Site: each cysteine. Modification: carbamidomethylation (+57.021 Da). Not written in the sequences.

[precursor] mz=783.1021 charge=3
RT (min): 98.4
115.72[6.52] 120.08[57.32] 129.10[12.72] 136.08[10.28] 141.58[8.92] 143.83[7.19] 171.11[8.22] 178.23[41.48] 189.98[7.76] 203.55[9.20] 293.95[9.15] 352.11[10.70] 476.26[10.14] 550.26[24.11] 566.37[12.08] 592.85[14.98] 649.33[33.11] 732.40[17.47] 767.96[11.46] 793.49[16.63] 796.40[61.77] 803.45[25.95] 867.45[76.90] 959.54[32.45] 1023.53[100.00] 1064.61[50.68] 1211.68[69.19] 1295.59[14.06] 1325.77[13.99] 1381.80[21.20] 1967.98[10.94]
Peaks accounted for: {"550.26": "y4", "649.33": "y5", "796.40": "y6", "867.45": "y7", "1023.53": "y9", "566.37": "b5", "793.49": "b7", "1064.61": "b10", "1211.68": "b11", "1381.80": "b13", "803.45": "y7-CH4SO", "959.54": "y9-CH4SO", "732.40": "b14-NH3^2", "120.08": "F immonium"}
Peptide matches:
1. KPNLILNVDGFIGVAFVDM[Oxidation]LR | 99%
PTMs: oxidation on M19
Calculated mass: 2346.2770 Da
Precursor mass error: +3.2 ppm
Species: Mus musculus
Observed mass: 2346.284 Da

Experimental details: Sample organism: Mus musculus. Recorded for this sample: strain: MIN6; material: small extracellular vesicles from beta cells. The peptides come from proteins digested with trypsin. Acquisition: HCD on Orbitrap Fusion Lumos.